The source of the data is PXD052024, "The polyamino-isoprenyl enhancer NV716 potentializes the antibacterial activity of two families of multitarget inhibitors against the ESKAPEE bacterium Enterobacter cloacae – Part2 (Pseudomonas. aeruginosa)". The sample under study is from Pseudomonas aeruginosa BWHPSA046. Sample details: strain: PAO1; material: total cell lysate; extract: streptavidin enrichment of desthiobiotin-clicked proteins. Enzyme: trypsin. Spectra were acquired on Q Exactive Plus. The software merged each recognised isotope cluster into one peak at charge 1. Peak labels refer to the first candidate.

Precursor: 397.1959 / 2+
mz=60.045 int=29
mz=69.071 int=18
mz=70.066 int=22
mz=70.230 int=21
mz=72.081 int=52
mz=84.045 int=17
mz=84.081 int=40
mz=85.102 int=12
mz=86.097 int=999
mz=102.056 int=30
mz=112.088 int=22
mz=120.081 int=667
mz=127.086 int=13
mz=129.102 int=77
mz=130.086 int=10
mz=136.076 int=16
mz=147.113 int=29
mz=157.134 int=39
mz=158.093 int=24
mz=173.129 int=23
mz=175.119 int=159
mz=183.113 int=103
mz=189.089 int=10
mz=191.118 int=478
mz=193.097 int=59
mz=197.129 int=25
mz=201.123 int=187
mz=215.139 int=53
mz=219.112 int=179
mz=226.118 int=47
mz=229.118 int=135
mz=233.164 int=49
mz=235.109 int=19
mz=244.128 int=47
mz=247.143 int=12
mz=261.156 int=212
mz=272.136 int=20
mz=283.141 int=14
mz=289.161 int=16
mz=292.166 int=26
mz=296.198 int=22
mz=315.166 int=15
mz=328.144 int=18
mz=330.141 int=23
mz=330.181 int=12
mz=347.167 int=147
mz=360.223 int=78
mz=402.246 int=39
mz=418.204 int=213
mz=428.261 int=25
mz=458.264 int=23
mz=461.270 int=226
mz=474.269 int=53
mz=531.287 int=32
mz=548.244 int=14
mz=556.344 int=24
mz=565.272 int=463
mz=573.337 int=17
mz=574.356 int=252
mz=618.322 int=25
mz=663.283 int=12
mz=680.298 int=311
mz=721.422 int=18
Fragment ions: y1 +R at 175.119 | y3 +GD at 347.167 | y4 +A at 418.204 | y5 +F at 565.272 | y5++ at 283.141 | y6 +D at 680.298 | b2 +LD at 229.118 | y1-NH3 at 158.093 | y2-H2O at 272.136 | y3-NH3 at 330.141 | y5-NH3 at 548.244 | a2 at 201.123 | internal-FA-CO at 191.118 | internal-FA at 219.112 | L/I immonium at 86.097 | R-NH3 immonium at 112.088 | F immonium at 120.081
Sequence: LDFAGDR
Confidence: 98%
Mods: none | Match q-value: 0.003 | Measured neutral mass: 792.377 Da | Order not shown by the fragments: G5-D6